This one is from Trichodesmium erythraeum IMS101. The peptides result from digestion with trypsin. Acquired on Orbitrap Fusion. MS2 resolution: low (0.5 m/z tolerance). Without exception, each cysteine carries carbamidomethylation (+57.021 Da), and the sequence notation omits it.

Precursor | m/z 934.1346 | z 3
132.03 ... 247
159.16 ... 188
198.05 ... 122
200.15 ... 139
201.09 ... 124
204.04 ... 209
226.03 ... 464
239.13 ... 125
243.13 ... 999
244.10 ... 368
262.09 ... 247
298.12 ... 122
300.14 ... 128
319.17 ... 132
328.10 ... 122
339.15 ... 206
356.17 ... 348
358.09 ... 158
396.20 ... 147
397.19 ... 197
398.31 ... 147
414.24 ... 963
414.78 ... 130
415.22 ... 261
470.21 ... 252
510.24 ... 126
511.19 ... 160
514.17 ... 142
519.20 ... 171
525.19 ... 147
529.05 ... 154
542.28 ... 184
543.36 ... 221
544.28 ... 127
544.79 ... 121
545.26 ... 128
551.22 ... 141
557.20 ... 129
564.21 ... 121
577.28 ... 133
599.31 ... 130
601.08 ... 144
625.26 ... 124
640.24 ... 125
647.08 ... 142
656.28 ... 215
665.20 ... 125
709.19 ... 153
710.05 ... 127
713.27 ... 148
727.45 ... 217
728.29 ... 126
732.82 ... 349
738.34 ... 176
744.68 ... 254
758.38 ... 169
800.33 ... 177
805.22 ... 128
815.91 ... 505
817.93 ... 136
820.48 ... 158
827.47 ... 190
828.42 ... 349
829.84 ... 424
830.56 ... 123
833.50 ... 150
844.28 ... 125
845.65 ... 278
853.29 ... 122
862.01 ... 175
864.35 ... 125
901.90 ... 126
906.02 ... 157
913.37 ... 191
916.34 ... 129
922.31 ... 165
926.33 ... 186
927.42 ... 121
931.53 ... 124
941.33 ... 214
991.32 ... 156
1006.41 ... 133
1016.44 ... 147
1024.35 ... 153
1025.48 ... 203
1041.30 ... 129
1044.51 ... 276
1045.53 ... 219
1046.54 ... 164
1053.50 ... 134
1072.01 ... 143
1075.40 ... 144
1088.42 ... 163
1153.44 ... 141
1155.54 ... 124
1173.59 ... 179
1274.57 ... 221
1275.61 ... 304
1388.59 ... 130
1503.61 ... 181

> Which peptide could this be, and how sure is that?
* NQINTAQQSWQNLTESETANKPLGK - 0.99

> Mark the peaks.
204.04 is y2+ | 226.03 is b2-NH3+ | 243.13 is b2+ | 300.14 is y3-NH3+ | 339.15 is b3-NH3+ | 356.17 is b3+ | 396.20 is y4-H2O+ | 397.19 is y4-NH3+ | 414.24 is y4+ | 414.78 is y8++ | 470.21 is b4+ | 542.28 is y5+ | 625.26 is b6-NH3+ | 656.28 is y6+ | 727.45 is y7+ | 728.29 is y7+ isotope | 815.91 is y15++ or y22+++ | 828.42 is y8+ | 922.31 is b16++ | 1016.44 is y18++ | 1044.51 is y10+ | 1045.53 is y10+ isotope | 1155.54 is y11-H2O+ | 1173.59 is y11+ | 1274.57 is y12+

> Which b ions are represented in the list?
b2, b3, b4 and b16.

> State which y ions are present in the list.
y2, y4, y5, y6, y7, y8, y10, y11, y12 and y18.

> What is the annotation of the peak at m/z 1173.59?
Assignment for m/z 1173.59: y11+, i.e. the last 11 residues (ESETANKPLGK), charge 1+.

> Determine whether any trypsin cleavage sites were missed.
It has none.